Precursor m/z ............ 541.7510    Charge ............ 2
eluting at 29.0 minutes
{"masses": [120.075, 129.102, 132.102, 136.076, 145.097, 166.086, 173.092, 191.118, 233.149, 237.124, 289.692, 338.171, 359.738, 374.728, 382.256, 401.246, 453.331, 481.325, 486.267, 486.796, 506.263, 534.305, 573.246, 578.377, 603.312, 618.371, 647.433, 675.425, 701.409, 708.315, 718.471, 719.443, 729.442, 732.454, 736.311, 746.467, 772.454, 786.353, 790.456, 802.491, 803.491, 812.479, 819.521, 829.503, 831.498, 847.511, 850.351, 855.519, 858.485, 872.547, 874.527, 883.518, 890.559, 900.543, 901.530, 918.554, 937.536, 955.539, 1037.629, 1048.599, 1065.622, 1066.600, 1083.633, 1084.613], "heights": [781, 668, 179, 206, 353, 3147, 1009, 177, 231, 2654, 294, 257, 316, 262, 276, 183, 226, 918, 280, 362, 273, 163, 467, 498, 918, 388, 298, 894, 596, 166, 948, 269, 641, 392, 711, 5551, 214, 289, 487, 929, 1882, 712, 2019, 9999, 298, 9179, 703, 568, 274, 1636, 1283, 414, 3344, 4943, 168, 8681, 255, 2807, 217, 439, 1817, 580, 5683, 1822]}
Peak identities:
y1 +L: 132.102
y2 +T: 233.149
b5: 573.246
b6 +Y: 736.311
b7 +N: 850.351
b7-CH4SO: 786.353
a6: 708.315
Y immonium: 136.076
Match: RPDM[Oxidation]GYNTL
Confidence in the match: 0.90
Mods: oxidation on M4; Monoisotopic mass: 1081.4862 Da; Mass error: +1.1 ppm; Intensity explained: 3%; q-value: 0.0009; Species: Homo sapiens; Neutral mass: 1081.487 Da; Residues whose order the peaks leave open: R1-G5
Another precursor seems to contribute: KPRVPPATAF (2+, m/z 542.32): y1 166.086, y2 237.124, y3 338.171, b3 382.256, b4 481.325, y5 506.263, b5 578.377, y6 603.312, b6 675.425, b7 746.467, b8 847.511, y8 858.485, b9 918.554, y9 955.539

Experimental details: The specimen is from Homo sapiens. Digestion enzyme: none used. Source instrument: Q Exactive.